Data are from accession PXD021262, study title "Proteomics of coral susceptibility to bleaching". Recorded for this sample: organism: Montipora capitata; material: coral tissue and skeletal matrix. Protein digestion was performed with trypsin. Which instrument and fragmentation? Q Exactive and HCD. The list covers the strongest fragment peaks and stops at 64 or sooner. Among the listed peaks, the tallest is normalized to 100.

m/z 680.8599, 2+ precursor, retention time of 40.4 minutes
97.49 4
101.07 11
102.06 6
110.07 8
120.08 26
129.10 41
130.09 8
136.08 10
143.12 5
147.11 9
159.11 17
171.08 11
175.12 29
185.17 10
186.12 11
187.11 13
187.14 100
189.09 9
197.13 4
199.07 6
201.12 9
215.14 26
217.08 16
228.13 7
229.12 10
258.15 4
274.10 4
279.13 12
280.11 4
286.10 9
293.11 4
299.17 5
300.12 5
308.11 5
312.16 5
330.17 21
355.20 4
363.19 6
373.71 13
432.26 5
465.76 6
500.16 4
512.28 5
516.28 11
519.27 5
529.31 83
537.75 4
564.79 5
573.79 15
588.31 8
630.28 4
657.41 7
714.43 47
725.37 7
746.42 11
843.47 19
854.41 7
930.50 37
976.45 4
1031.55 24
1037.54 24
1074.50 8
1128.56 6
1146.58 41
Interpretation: unidentified
Observed mass: 1359.705 Da